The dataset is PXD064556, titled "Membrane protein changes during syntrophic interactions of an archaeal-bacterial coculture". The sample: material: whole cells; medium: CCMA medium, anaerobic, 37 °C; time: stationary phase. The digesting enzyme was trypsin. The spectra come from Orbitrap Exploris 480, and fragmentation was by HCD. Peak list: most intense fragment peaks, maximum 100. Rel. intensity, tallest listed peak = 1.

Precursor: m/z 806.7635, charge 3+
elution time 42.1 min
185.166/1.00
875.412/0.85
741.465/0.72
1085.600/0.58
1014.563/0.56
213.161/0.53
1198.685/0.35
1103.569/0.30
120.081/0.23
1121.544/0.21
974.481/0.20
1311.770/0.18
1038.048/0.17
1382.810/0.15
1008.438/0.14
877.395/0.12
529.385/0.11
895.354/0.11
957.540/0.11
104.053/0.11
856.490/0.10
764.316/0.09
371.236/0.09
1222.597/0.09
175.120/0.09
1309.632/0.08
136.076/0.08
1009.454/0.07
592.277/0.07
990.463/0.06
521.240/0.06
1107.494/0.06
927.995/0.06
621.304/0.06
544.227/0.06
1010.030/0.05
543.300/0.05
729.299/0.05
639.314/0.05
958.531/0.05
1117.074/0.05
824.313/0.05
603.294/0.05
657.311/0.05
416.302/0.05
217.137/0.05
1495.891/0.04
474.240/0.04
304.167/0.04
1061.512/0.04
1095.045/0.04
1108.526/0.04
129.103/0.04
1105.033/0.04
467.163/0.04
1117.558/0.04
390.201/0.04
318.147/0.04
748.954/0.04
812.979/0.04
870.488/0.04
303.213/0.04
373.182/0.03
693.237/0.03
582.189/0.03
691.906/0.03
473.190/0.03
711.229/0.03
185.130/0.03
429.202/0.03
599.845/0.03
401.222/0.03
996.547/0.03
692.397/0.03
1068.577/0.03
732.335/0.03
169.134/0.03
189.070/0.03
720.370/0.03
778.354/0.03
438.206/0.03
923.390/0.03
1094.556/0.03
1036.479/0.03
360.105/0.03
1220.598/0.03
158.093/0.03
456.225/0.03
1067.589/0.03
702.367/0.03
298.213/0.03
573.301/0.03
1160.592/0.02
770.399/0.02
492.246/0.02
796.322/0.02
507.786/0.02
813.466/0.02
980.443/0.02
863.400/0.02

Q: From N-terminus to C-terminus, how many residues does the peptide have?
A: Length: 22 residues.

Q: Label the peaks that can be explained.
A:
y1 +R 175.120
y2 +K 303.213
y3 +L 416.302
y4 +I 529.385
y6 +PD 741.465
y6++ 371.236
y7 +D 856.490
y8 +T 957.540
y9 +G 1014.563
y9++ 507.786
y10 +A 1085.600
y10++ 543.300
y11 +L 1198.685
y11++ 599.845
y12 +L 1311.770
y13 +A 1382.810
y13++ 691.906
y14 +L 1495.891
y15++ +E 812.979
y16++ +D 870.488
y17++ +D 927.995
y19++ +GY 1038.048
y20++ +M 1103.569
b2 +VI 213.161
b4 +MG 401.222
b8 923.390
b9 +L 1036.479
b10 +A 1107.494
b11 +L 1220.598
y1-NH3 158.093
y9-H2O 996.547
y10-H2O 1067.589
y10-NH3 1068.577
y20-H2O++ 1094.556
y20-NH3++ 1095.045
a2 185.166
LA internal 185.130
MG internal 189.070
LAL internal 298.213
DDE internal 360.105
DELA internal 429.202
MGYD internal 467.163
DDEL internal 473.190
M immonium 104.053
Y immonium 136.076

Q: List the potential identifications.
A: VIMGYDDELALLAGTDPDILKR (99%)
Probably mixed in: VGFSTFVPWAMQDK (2+), giving b3 304.167, y3 390.201, b5 492.246, y4 521.240, y5 592.277, b6 639.314, y6 778.354, y7 875.412, y8 974.481, y9 1121.544, y10 1222.597, y11 1309.632